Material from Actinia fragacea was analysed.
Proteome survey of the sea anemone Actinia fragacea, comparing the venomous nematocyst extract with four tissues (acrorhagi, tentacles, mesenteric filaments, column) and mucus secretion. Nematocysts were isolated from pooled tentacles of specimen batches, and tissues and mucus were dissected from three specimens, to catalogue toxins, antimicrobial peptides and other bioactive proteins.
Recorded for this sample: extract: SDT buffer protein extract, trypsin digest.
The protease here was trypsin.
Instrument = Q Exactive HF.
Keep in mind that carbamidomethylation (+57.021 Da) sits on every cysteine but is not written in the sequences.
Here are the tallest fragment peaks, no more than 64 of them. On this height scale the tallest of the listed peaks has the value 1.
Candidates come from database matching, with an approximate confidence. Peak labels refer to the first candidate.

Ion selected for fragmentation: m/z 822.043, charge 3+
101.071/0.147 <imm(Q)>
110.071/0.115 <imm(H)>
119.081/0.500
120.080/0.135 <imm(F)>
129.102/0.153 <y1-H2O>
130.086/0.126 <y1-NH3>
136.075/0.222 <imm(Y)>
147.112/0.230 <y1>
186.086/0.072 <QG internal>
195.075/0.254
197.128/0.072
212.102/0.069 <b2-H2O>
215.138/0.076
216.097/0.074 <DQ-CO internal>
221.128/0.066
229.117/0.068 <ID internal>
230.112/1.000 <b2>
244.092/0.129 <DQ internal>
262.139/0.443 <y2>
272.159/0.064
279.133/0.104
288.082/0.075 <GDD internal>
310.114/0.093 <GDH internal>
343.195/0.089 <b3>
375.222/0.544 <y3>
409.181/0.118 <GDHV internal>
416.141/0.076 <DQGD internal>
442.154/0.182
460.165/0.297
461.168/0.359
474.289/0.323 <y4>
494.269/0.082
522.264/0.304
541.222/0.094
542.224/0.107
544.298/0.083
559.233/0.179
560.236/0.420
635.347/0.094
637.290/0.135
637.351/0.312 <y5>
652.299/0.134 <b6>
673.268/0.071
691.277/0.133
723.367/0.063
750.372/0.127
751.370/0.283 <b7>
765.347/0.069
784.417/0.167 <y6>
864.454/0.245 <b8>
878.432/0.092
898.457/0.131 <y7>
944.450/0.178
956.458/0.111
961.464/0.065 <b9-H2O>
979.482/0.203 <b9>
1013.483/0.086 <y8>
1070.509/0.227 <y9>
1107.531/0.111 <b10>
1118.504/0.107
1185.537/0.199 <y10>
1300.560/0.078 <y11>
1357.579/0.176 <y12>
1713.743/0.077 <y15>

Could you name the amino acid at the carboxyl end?
Lysine, K.

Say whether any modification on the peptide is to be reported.
No modifications to list.

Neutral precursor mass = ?
It comes to 2463.107 Da, via (m/z − 1.00728) × 3.

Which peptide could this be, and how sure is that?
TQIGDHVIDQGDDGDNFYVIDK
Probability correct: 0.90
Alternative assignments: nothing close

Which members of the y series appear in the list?
y1, y2, y3, y4, y5, y6, y7, y8, y9, y10, y11, y12 and y15.

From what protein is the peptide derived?
cAMP-dependent protein kinase type II regulatory subunit (LOC116305393, A0A6P8IVX7, Actinia tenebrosa), residues 152 to 173.